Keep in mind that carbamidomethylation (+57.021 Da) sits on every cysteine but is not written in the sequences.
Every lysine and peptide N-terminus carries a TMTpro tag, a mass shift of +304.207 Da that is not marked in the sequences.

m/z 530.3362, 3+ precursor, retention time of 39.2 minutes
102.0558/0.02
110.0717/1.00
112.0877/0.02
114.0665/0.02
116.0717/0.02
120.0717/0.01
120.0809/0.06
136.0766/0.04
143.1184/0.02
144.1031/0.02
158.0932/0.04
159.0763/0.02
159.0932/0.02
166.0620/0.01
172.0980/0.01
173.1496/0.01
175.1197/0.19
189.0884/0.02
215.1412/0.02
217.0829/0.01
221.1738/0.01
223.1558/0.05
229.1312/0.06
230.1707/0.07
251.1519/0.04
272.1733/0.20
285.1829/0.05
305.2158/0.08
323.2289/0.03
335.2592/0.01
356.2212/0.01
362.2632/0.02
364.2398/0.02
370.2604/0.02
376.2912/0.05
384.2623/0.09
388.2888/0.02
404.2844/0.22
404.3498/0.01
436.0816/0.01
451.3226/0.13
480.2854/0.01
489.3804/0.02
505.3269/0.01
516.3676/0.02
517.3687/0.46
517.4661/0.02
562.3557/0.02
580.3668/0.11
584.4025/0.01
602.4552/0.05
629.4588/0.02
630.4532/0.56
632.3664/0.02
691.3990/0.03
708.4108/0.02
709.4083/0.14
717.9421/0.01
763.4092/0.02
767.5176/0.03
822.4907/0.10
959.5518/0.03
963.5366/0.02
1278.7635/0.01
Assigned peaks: y_1 (451.3226); y_2 (580.3668); y_3 (709.4083); y_4 (822.4907); y_5 (959.5518); y_5^2 (480.2854); b_1 (404.2844); b_2 (517.3687); b_3 (630.4532); b_4 (767.5176); b_4^2 (384.2623); b_6^2 (505.3269); y_2-18 (562.3557); y_3-18 (691.3990); a_1 (376.2912); a_2 (489.3804); a_3 (602.4552); int. LH-28 (223.1558); int. LH (251.1519); imm. E (102.0558); imm. H (110.0717); tag ion (305.2158)
Match: VLLHLEEK
Chance of being right: 99%
Modified residues: only the fixed ones | Chemical formula: C61[13C]14H127N13[15N]4O19 | Calculated mass: 1587.9845 Da | Error: +1.4 ppm | Matched intensity: 72% | Backbone bonds with an ion: 7 of 7 | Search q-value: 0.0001 | Precursor neutral mass: 1587.987 Da | Stretches of unproven order: none

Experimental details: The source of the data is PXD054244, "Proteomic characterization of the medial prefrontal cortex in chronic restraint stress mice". Source organism: Mus musculus. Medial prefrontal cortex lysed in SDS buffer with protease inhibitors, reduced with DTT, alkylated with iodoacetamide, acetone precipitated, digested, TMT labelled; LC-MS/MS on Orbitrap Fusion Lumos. Conditions of this sample: material: medial prefrontal cortex. Protease for the digest: trypsin. Acquisition instrument: Orbitrap Fusion Lumos.